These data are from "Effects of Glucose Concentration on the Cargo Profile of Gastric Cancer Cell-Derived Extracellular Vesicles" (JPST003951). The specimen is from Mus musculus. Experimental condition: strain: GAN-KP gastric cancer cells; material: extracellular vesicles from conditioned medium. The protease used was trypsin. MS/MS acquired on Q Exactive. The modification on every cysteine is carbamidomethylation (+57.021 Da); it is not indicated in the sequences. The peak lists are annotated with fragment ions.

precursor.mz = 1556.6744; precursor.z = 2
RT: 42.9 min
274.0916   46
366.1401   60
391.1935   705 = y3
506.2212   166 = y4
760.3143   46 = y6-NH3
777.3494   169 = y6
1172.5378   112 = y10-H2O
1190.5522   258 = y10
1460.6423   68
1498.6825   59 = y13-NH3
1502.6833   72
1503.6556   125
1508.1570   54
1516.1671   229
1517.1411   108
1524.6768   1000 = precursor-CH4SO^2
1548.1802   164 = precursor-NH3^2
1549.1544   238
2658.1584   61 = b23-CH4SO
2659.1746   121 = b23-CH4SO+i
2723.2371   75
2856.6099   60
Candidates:
* TNTNVNCPIECFM(ox)PLDVQADRDDSRE	0.60
Precursor neutral mass: 3111.334 Da